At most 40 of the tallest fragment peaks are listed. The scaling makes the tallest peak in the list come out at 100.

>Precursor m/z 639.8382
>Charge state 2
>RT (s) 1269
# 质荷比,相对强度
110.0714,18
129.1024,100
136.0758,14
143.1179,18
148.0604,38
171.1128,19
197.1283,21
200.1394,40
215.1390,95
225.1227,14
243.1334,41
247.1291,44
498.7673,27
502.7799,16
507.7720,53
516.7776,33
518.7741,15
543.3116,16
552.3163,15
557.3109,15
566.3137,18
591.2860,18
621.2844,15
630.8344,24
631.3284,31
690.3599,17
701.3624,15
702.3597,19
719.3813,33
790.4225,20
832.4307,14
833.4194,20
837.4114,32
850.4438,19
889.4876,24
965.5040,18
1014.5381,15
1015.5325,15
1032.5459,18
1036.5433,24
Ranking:
#1 ELAKNYNKAVE: 99%
Molecular formula: C56H91N15O19
Monoisotopic mass: 1277.6616 Da
Mass error: +0.2 ppm
Source protein: 26S proteasome non-ATPase regulatory subunit 14 (PSMD14, O00487)
Neutral mass: 1277.662 Da
Annotated peaks: 136.08 is immonium Y, 143.12 is int. AV-CO, 148.06 is y1, 171.11 is int. AV, 200.14 is int. AK, 215.14 is a2, 225.12 is b2-H2O, 243.13 is b2, 247.13 is y2, 507.77 is b9-H2O++, 516.78 is b9++, 518.77 is y9++, 557.31 is b10-H2O++, 566.31 is b10++, 630.83 is p-H2O++, 631.33 is p-NH3++, 701.36 is b6-H2O, 719.38 is b6, 833.42 is b7, 837.41 is y7, 965.50 is y8, 1014.54 is b9-H2O, 1015.53 is b9-NH3, 1032.55 is b9, 1036.54 is y9

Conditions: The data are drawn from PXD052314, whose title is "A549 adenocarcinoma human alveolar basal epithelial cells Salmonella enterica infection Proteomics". Species in the dataset: Escherichia coli and Homo sapiens. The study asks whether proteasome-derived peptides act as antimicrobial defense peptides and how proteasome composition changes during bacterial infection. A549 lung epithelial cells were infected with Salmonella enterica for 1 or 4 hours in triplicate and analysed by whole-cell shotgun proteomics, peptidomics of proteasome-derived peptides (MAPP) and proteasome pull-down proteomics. Experimental condition: strain: A549; material: cells. Take into account that no protease digestion was applied to these peptides. Fragment spectra were generated by HCD and measured on Orbitrap Exploris 480.